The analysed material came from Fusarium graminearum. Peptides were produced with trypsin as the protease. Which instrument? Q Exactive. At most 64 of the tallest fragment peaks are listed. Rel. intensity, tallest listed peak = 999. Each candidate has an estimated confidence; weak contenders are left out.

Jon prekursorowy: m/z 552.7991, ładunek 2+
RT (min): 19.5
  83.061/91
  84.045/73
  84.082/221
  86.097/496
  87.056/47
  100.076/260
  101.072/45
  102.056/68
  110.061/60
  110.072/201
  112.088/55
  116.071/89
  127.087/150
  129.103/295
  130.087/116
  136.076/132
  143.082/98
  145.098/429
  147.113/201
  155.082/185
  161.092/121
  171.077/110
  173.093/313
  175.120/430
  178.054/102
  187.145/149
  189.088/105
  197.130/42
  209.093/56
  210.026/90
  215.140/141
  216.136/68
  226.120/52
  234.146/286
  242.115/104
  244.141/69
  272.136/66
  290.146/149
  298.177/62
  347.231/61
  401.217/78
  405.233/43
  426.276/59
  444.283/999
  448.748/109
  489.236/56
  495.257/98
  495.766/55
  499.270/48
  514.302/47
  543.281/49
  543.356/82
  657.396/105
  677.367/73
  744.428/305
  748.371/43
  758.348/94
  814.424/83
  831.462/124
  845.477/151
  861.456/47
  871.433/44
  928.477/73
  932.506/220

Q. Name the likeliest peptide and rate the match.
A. ATSTSNVPLSK
Assignment confidence: confident, 99%

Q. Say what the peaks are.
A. imm(K-NH3) at 84.082, imm(L/I) at 86.097, imm(N) at 87.056, y1-H2O+ at 129.103, y1-NH3+ at 130.087, a2+ at 145.098, y1+ at 147.113, b2-H2O+ at 155.082, int TS-CO at 161.092, int TS-H2O at 171.077, b2+ at 173.093, int TS at 189.088, int VP at 197.130, y2-H2O+ at 216.136, y2+ at 234.146, b3-H2O+ at 242.115, int PLS at 298.177, y3+ at 347.231, y4-H2O+ at 426.276, y4+ at 444.283, y5+ at 543.356, y6+ at 657.396, y7+ at 744.428, y8+ at 845.477, y9+ at 932.506

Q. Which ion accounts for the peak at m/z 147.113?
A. The ion at m/z 147.113 is y1+, corresponding to the last residue (K), charge 1+.

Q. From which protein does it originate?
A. Chromo domain-containing protein (FUG_LOCUS542056, A0A4E9ENP4, Gibberella zeae), residues 417 to 427 (not unique: other genes encoding it, 1).

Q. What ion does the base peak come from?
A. The identity of the m/z 444.283 peak is y4+: the last 4 residues (PLSK), charge 1+.